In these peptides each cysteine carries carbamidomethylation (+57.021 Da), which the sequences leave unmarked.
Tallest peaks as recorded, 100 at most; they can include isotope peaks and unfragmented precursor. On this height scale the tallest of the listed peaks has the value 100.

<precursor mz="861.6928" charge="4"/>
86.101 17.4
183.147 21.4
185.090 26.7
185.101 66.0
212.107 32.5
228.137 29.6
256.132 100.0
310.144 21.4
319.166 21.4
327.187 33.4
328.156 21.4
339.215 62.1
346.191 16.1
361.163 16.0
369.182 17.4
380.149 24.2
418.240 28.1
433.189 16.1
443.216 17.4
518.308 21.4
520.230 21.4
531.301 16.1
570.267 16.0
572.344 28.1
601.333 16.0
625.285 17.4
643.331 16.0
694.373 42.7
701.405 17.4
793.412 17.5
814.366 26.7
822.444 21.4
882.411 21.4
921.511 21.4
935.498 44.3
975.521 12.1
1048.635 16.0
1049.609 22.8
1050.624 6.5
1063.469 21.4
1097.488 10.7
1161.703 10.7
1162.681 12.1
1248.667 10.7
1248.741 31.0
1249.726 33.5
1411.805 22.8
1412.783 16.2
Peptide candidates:
- [+42.0106]-AAAAPNAGGSAPETAGSAEAPLQYSLLLQYLVGDK | probable
Mods: acetylation on the N-terminus
Chemical formula: C152H239N39O52
Calculated mass: 3442.7256 Da
Matched intensity: 38%
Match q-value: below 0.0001
Protein match: Mitochondrial import inner membrane translocase subunit Tim22 (TIMM22, Q9Y584)
Position in protein: 2-36
Measured neutral mass: 3442.742 Da
Residues the ladder does not order: A1-A2, A4-A18, E19-Q23, Y30-L31, G33-K35
Matched peaks: 256.132 b3, 694.373 y6, 1248.741 y11, 228.137 a3, 418.240 y4, 572.344 y10-H2O^2, 185.090 b2, 1411.805 y12, 310.144 int(PET-H2O), 319.166 y3, 328.156 int(PET), 822.444 y7, 369.182 int(AEAP), 1048.635 y9, 975.521 y17^2, 1161.703 y10

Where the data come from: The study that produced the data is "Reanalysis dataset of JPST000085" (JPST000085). Sample origin: Homo sapiens. Experimental condition: strain: 585A1 induced pluripotent stem cell line; material: cells. Proteolytic enzyme: trypsin. Acquisition instrument: TripleTOF 5600.